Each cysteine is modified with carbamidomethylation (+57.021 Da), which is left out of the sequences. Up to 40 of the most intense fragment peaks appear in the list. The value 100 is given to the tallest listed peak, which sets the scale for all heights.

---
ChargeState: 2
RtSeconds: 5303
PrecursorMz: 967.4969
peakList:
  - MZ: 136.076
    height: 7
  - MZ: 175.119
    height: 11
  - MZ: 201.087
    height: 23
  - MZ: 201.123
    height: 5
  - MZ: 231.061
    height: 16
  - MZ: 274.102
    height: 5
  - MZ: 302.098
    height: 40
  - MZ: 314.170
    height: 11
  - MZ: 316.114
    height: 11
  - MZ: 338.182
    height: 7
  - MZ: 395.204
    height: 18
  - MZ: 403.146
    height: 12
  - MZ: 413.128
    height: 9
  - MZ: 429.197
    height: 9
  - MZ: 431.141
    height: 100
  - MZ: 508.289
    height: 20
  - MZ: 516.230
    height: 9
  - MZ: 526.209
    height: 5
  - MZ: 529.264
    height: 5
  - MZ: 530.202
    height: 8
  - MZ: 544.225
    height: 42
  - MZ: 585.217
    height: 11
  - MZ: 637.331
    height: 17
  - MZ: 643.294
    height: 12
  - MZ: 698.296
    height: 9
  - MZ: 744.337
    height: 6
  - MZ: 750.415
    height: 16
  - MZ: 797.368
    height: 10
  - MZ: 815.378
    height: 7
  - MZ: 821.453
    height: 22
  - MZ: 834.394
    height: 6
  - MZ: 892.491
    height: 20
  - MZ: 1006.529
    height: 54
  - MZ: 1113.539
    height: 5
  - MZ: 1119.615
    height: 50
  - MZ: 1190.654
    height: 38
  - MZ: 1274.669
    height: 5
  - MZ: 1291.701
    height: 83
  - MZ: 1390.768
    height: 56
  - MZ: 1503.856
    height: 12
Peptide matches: {"DDAEIVTALNAALELGYR": "99%"}
Chemical formula: C84H136N22O30 | Calculated monoisotopic mass: 1932.9793 Da | Mass error: -0.0 ppm | Intensity explained: 95% | Backbone bonds with an ion: 16 of 17 | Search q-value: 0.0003 | Source protein: NADP-dependent oxidoreductase domain-containing protein (PSYICH_LOCUS2771, A0A9P0G7Y2) | Protein's organism: Psylliodes chrysocephalus | Measured neutral mass: 1932.979 Da
Peak labels: b4 at 431.14 | y12 at 1291.70 | y13 at 1390.77 | y9 at 1006.53 | y10 at 1119.62 | b5 at 544.23 | b3 at 302.10 | y11 at 1190.65 | internal AE at 201.09 | y7 at 821.45 | y8 at 892.49 | y4 at 508.29 | y3 at 395.20 | y5 at 637.33 | b2 at 231.06 | y6 at 750.42 | a4 at 403.15 | b6 at 643.29 | y14 at 1503.86 | internal DAE at 316.11 | y1 at 175.12 | internal AEI at 314.17 | b8-H2O at 797.37 | b4-H2O at 413.13 | a5 at 516.23 | internal DAEI at 429.20 | Y immonium at 136.08 | b8 at 815.38 | y2 at 338.18 | b7 at 744.34 | b11 at 1113.54 | a3 at 274.10 | b5-H2O at 526.21 | y12-NH3 at 1274.67 | internal VT at 201.12

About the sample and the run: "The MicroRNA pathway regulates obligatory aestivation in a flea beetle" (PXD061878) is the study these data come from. Organism(s): Psylliodes chrysocephalus. Experimental condition: material: whole body, adult females (pool of 4). Digest: trypsin. The spectra come from Q Exactive, and fragmentation was by HCD.